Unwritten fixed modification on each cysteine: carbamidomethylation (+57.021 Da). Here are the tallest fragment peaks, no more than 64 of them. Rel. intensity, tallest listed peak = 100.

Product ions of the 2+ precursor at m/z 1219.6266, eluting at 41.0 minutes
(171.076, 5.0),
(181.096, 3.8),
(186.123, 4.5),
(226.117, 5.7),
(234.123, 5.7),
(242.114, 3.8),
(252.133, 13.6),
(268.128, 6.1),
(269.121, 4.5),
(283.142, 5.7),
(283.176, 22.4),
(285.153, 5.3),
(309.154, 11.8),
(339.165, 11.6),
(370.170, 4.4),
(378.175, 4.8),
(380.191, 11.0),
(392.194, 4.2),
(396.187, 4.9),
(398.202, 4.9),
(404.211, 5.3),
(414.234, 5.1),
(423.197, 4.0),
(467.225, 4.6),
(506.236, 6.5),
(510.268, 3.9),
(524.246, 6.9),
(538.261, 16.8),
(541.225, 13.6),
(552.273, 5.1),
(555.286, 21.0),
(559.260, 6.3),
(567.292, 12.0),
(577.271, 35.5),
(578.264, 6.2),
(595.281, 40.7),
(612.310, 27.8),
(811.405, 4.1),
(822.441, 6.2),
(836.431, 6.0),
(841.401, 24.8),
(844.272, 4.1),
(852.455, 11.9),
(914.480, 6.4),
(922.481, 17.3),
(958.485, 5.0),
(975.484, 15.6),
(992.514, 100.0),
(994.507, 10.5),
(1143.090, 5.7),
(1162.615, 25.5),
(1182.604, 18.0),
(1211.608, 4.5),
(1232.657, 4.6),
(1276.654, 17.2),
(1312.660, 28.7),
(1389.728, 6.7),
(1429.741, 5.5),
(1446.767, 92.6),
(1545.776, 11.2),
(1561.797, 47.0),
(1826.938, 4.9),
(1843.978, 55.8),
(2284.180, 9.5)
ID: GPPGSAGAPGKDGLNGLP[Oxidation]GPIGPP[Oxidation]GP[Oxidation]R
Estimated probability: 35%
Other possibilities: GPPGSAGAPGKDGLNGLP[Oxidation]GPIGP[Oxidation]P[Oxidation]GPR (confidence 35%)
The peaks do not settle the modification site.
Assignments for the first candidate:
y(5): 555.29
y(6): 612.31
y(8): 822.44
y(10): 992.51
y(12): 1162.62
y(13): 1276.65
y(14): 1389.73
y(15): 1446.77
y(16): 1561.80
y(19): 1843.98
y(19)^2: 922.48
y(25): 2284.18
b(3): 252.13
b(4): 309.15
b(5): 396.19
b(6): 467.23
b(7): 524.25
b(8): 595.28
b(21): 1826.94
y(5)-NH3: 538.26
y(10)-NH3: 975.48
y(15)-NH3: 1429.74
y(17)-H2O^2: 836.43
y(26)-NH3^2: 1182.60
b(3)-H2O: 234.12
b(5)-H2O: 378.18
b(7)-H2O: 506.24
b(8)-H2O: 577.27
int(P[Oxidation]G): 171.08
int(GK): 186.12
int(GAP): 226.12
int(PGS): 242.11
int(P[Oxidation]GP): 268.13
int(GAPG): 283.14
int(PGK): 283.18
int(GLN): 285.15
int(PPGS): 339.17
int(PGSAG): 370.17
int(PGKD): 398.20
int(KDGL): 414.23

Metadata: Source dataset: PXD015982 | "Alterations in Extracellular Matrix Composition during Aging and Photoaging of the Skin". The origin of the sample is Homo sapiens. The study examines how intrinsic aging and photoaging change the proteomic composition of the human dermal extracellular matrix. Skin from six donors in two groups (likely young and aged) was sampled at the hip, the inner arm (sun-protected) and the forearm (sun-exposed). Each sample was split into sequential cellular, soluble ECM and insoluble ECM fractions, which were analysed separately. The sample: material: skin, forearm (sun-exposed); extract: insoluble ECM fraction (CNBr digest). Digestion enzyme: trypsin. The instrument used was LTQ Orbitrap Velos.